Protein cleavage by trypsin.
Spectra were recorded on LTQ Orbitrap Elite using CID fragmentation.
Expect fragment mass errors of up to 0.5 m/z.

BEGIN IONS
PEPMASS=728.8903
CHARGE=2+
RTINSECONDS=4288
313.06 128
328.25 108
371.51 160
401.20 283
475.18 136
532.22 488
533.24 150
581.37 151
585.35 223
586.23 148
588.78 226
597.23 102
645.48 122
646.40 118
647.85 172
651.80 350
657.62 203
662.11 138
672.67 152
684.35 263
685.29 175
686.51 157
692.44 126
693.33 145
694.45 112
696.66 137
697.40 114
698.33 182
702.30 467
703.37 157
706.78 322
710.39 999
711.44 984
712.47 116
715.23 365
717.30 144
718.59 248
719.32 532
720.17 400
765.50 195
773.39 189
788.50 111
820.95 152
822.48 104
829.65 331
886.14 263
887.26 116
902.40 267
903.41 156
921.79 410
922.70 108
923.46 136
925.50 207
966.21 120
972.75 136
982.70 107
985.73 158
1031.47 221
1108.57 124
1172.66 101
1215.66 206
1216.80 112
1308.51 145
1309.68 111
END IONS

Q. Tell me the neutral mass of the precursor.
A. By the relation M = (m/z − 1.00728) × 2, M is 1455.766 Da.

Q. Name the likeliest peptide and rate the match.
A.
1. LQALEEAGIGNVSR: 99%

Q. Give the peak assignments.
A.
313.06,b3
475.18,y4
532.22,y5
533.24,y5 isotope
645.48,y6
684.35,b6
702.30,y7
703.37,y7 isotope
773.39,y8
902.40,y9
903.41,y9 isotope
925.50,b9
1031.47,y10
1215.66,y12
1216.80,y12 isotope

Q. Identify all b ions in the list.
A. b3, b6 and b9.